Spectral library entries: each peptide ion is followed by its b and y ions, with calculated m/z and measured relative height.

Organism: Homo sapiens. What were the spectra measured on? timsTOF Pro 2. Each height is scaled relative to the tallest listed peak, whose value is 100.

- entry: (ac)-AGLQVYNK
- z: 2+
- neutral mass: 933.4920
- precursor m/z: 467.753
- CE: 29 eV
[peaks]
- [261.156,64] y2
- [424.219,42] y3
- [523.287,70] y4
- [651.346,100] y5
- [821.452,35] y7
END

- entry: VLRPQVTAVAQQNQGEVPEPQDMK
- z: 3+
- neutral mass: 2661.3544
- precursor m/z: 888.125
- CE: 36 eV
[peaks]
- [422.697,100] y7^2
- [433.266,30] b8^2
- [482.801,27] b9^2
- [518.319,53] b10^2
- [582.348,46] b11^2
- [618.292,34] y5
- [646.378,24] b12^2
- [693.441,52] b6
- [703.399,38] b13^2
- [747.334,22] y6
- [767.428,61] b14^2
- [814.373,23] y14^2
- [844.387,57] y7
- [860.460,69] b16^2
- [865.525,60] b8
- [909.995,28] b17^2
- [943.455,40] y8
- [964.594,10] b9
- [1023.042,11] b19^2
- [1035.631,11] b10
- [1129.519,23] y10
- [1135.598,39] b21^2
- [1163.690,10] b11
END

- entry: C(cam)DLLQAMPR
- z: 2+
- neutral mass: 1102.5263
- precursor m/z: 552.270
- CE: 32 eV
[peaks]
- [272.172,54] y2
- [276.065,100] b2
- [389.149,59] b3
- [403.212,41] y3
- [474.249,40] y4
- [502.233,37] b4
- [602.308,79] y5
- [715.392,72] y6
- [828.476,54] y7
- [943.503,53] y8
END

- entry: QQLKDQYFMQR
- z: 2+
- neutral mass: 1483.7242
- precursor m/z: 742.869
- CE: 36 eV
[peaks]
- [257.124,29] b2
- [303.178,55] y2
- [370.208,11] b3
- [434.218,11] y3
- [498.303,95] b4
- [581.286,62] y4
- [744.350,50] y5
- [872.408,42] y6
- [987.435,100] y7
- [1051.521,41] b8
- [1115.530,24] y8
- [1228.614,10] y9
- [1310.620,20] b10
END

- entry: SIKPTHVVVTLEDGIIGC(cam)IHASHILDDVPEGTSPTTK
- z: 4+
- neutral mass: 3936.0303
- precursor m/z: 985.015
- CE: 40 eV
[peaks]
- [349.208,11] y3
- [382.227,41] b7^2
- [426.271,37] b4
- [431.761,40] b8^2
- [459.232,35] y9^2
- [481.295,52] b9^2
- [508.767,25] y10^2
- [527.319,38] b5
- [531.819,54] b10^2
- [533.293,26] y5
- [588.361,26] b11^2
- [634.341,40] y6
- [652.882,49] b12^2
- [691.362,78] y7
- [710.396,47] b13^2
- [738.906,32] b14^2
- [763.446,11] b7
- [795.448,49] b15^2
- [820.405,35] y8
- [851.991,100] b16^2
- [862.515,25] b8
- [880.501,24] b17^2
- [917.457,42] y9
- [952.971,28] y18^2
- [961.583,24] b9
- [1009.513,33] y19^2
- [1016.526,38] y10
- [1062.631,23] b10
- [1085.588,65] b20^2
- [1118.039,89] y21^2
- [1174.581,48] y22^2
- [1231.123,41] y23^2
- [1233.152,27] b23^2
- [1246.580,38] y12
- [1259.634,36] y24^2
- [1317.147,36] y25^2
- [1359.664,41] y13
- [1381.669,52] y26^2
- [1419.784,24] b13
- [1438.211,34] y27^2
- [1472.748,10] y14
- [1488.735,28] y28^2
- [1510.797,35] b28^2
END

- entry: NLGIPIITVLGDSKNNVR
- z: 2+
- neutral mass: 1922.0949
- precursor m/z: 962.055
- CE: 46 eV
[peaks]
- [228.134,34] b2
- [285.156,100] b3
- [398.240,13] b4
- [495.293,38] b5
- [608.377,7] b6
- [717.400,29] y6
- [721.461,14] b7
- [822.508,26] b8
- [832.427,9] y7
- [889.449,30] y8
- [921.577,27] b9
- [1002.533,16] y9
- [1101.601,15] y10
- [1202.649,40] y11
- [1315.733,15] y12
- [1428.817,15] y13
- [1525.870,7] y14
- [1695.975,36] y16
END

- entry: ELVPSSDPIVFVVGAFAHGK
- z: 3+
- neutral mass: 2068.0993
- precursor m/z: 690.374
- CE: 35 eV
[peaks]
- [243.134,64] b2
- [341.193,100] y3
- [342.202,72] b3
- [393.716,72] y8^2
- [412.230,43] y4
- [559.299,45] y5
- [566.319,45] y11^2
- [630.336,53] y6
- [671.388,58] y13^2
- [687.357,57] y7
- [786.426,49] y8
- [864.459,85] y17^2
- [885.494,55] y9
- [1032.562,21] y10
- [1131.631,43] y11
- [1244.715,42] y12
- [1341.768,94] y13
- [1456.795,47] y14
END

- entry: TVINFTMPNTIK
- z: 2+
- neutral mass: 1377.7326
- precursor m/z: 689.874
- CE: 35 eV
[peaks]
- [201.123,11] b2
- [314.207,17] b3
- [361.245,13] y3
- [428.250,5] b4
- [475.287,27] y4
- [572.340,100] y5
- [575.319,13] b5
- [703.381,38] y6
- [804.428,32] y7
- [951.497,50] y8
- [1018.503,10] b9
- [1065.540,63] y9
- [1178.624,17] y10
END

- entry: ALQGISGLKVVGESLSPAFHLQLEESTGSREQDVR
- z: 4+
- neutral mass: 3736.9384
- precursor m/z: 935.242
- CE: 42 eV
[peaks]
- [274.187,66] y2
- [313.187,100] b3
- [370.208,38] b4
- [484.300,47] b10^2
- [570.325,36] b6
- [670.383,27] b14^2
- [770.441,67] b16^2
- [817.392,98] y14^2
- [868.525,26] b9
- [873.935,13] y15^2
- [889.449,78] y7
- [928.020,23] b19^2
- [942.464,13] y16^2
- [1015.998,27] y17^2
- [1051.517,13] y18^2
- [1053.091,12] b21^2
- [1066.662,16] b11
- [1100.043,38] y19^2
- [1117.121,26] b22^2
- [1123.683,12] b12
- [1143.559,59] y20^2
- [1200.101,45] y21^2
- [1308.138,64] y23^2
- [1336.649,90] y24^2
- [1339.758,12] b14
- [1452.842,15] b15
- [1539.874,24] b16
END

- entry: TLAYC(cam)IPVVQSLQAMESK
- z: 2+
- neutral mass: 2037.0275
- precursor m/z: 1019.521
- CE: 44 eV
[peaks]
- [215.139,38] b2
- [286.176,16] b3
- [363.187,44] y3
- [449.239,28] b4
- [494.228,17] y4
- [565.265,7] y5
- [609.270,29] b5
- [693.324,20] y6
- [722.354,64] b6
- [806.408,17] y7
- [893.440,7] y8
- [918.475,7] b8
- [1017.544,7] b9
- [1021.498,34] y9
- [1120.567,7] y10
- [1145.602,16] b10
- [1219.635,22] y11
- [1232.634,7] b11
- [1316.688,100] y12
- [1429.772,25] y13
END

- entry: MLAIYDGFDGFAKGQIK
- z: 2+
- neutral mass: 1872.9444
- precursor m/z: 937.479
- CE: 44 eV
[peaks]
- [245.132,42] b2
- [316.169,100] b3
- [429.253,9] b4
- [445.277,47] y4
- [573.372,62] y5
- [592.316,39] b5
- [644.409,24] y6
- [707.343,47] b6
- [848.499,37] y8
- [911.433,17] b8
- [963.526,9] y9
- [1026.460,22] b9
- [1110.594,9] y10
- [1167.616,22] y11
- [1282.643,17] y12
- [1445.706,49] y13
- [1614.762,9] b15
END

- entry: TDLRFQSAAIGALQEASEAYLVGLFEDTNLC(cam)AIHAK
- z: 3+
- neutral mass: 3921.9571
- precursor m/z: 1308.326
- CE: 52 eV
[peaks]
- [355.209,100] y3
- [468.293,22] y4
- [486.267,47] b4
- [699.361,76] y6
- [836.936,49] b16^2
- [900.969,98] y16^2
- [982.501,27] y17^2
- [1118.566,62] b21^2
- [1142.562,24] y10
- [1168.100,51] b22^2
- [1196.611,58] b23^2
- [1271.605,24] y11
- [1418.673,29] y12
- [1588.779,53] y14
END